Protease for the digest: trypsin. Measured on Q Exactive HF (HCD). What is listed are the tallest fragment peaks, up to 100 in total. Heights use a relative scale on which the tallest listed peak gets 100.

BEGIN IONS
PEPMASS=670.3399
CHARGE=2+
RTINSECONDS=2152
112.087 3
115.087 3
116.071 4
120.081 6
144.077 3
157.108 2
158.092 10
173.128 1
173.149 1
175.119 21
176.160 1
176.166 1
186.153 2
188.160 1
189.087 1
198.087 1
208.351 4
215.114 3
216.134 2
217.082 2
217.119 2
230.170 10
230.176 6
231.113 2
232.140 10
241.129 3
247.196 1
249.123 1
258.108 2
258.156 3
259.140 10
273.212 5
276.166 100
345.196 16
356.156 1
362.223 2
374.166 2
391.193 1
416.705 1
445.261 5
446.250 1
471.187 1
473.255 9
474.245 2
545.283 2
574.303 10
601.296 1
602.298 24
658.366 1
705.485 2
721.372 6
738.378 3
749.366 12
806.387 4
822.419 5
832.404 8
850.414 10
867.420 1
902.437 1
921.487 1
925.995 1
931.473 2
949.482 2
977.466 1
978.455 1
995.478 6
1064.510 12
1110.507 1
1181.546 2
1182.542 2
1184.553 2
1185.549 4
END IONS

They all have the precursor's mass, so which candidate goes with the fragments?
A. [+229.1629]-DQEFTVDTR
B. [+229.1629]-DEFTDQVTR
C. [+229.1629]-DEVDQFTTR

[+229.1629]-DQEFTVDTR (A). The matched b and y ions number 13 for A, 6 for B and 6 for C.

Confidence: 99%
Explained peaks: y2 = 276.166, b3 = 602.298, y1 = 175.119, b1 = 345.196, b4 = 749.366, b7 = 1064.510, y2-NH3 = 259.140, a3 = 574.303, b5 = 850.414, y1-NH3 = 158.092, cleaved tag = 230.170, b2 = 473.255, b5-H2O = 832.404, y8 = 995.478, F immonium = 120.081, a4 = 721.372, a5 = 822.419, a2 = 445.261, R-NH3 immonium = 112.087, y2-H2O = 258.156, y6 = 738.378, y1-H2O = 157.108, b6 = 949.482, internal-DT = 217.082, y3-NH3 = 374.166, internal-QE = 258.108, b6-H2O = 931.473, internal-FT-H2O = 231.113, y8-H2O = 977.466, y8-NH3 = 978.455, internal-DT-CO = 189.087, a6 = 921.487, y3 = 391.193, internal-FT = 249.123, y7 = 867.420